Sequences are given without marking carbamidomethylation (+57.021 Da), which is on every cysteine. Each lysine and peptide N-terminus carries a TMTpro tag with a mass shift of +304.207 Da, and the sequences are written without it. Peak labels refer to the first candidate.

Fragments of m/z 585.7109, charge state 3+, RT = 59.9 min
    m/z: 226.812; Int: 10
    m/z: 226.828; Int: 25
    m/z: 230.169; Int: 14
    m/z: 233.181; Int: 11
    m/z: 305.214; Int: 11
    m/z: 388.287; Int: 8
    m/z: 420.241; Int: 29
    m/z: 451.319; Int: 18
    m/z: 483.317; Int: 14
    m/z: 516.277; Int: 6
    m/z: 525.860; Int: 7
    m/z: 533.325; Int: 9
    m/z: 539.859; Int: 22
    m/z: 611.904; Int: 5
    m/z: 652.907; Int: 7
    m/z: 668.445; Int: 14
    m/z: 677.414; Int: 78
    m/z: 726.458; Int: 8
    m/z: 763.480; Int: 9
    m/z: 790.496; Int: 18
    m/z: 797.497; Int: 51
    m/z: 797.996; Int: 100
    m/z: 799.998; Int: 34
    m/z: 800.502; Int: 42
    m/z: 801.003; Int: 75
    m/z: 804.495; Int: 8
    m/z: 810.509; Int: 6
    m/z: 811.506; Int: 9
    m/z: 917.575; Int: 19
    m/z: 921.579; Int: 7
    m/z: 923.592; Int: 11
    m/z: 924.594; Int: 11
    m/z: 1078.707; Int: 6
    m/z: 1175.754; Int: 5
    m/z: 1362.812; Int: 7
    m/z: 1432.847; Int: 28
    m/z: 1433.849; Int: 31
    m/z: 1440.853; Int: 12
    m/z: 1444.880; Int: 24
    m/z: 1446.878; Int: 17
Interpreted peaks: y1 at 451.319; y3 at 677.414; y4 at 790.496; y5++ at 611.904; y6++ at 668.445; b1 at 420.241; b2 at 533.325; b3++ at 483.317; b4 at 1078.707; b4++ at 539.859; b5 at 1175.754; b6++ at 652.907; cleaved tag at 305.214
Candidate: DIKLPEK
Probability correct: 0.80
Also possible: DLKLPEK, 0.15
Precursor neutral mass: 1754.111 Da

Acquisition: Proteolysis: trypsin. Analysis was carried out on Orbitrap Fusion Lumos.